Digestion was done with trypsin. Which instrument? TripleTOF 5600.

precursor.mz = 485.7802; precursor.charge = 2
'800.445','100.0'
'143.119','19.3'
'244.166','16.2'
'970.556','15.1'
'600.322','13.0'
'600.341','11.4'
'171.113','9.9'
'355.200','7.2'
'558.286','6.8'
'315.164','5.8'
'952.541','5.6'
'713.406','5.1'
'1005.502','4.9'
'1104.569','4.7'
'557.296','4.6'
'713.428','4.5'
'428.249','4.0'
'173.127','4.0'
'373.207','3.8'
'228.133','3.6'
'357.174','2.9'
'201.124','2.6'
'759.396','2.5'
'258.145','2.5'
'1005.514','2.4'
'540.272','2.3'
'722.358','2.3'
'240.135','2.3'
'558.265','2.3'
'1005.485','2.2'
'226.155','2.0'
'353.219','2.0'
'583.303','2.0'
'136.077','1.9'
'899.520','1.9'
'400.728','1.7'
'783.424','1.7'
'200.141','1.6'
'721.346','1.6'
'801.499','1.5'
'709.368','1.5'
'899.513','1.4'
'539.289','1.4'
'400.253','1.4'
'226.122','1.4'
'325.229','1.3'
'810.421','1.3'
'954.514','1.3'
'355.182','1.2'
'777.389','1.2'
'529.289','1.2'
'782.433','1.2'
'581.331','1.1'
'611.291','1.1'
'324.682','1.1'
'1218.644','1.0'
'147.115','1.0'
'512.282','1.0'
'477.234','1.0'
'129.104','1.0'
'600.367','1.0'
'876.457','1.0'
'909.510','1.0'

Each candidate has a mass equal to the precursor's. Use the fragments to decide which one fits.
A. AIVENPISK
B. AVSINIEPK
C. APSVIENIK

B, that is, AVSINIEPK. Count the b and y ions that match: 2 for A, 10 for B and 3 for C.

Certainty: 99%
Fragment ions:
y1	147.115
y2	244.166
y3	373.207
y5	600.341
y6	713.428
y7	800.445
y7^2	400.728
y8	899.520
b2	171.113
b3	258.145
y2-H2O	226.155
y3-H2O	355.200
y5-NH3	583.303
y7-H2O	782.433
y7-NH3	783.424
b3-H2O	240.135
b4-H2O	353.219
b6-NH3	581.331
a2	143.119
prec	970.556
int(SI-CO)	173.127
int(IN-CO)	200.141
int(SI)	201.124
int(IN)	228.133
int(SIN)	315.164
int(NIE)	357.174
int(SINI)	428.249